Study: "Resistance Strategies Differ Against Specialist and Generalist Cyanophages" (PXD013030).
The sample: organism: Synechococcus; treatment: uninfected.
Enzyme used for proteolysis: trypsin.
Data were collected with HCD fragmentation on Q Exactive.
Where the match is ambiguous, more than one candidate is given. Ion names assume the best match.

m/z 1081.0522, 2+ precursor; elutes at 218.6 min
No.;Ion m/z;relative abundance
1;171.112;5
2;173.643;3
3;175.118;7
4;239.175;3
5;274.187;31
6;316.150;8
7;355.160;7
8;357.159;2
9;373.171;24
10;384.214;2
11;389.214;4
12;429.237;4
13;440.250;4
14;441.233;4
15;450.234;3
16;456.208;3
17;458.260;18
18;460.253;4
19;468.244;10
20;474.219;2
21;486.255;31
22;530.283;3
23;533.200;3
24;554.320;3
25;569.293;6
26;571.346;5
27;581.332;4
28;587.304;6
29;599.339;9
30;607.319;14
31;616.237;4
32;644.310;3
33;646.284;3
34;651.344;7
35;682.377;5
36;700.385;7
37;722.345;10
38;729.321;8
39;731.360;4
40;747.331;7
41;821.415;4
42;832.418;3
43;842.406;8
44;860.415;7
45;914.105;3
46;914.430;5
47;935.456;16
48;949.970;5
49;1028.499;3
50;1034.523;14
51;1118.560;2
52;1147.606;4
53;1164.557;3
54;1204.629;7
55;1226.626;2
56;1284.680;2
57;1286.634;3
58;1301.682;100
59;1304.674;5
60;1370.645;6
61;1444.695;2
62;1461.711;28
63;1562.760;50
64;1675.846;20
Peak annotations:
  171.112 b2
  175.118 y1
  274.187 y2
  316.150 int. ISD
  355.160 b4-18
  373.171 b4
  389.214 y3
  458.260 a5
  460.253 y4
  468.244 b5-18
  486.255 b5
  571.346 a6
  581.332 b6-18
  599.339 b6
  607.319 y5
  651.344 y12^2
  682.377 b7-18
  700.385 b7
  722.345 y6
  731.360 y13^2
  821.415 y7
  832.418 a8
  842.406 b8-18
  860.415 b8
  935.456 y8
  1034.523 y9
  1147.606 y10
  1204.629 y11
  1301.682 y12
  1444.695 y13-17
  1461.711 y13
  1562.760 y14
  1675.846 y15
Proposed peptides: {"GISDIITC[+57.0215]PGLVNVDFADVR": "99%"}
Molecular formula: C94H153N25O31S | Share of listed intensity explained: 81% | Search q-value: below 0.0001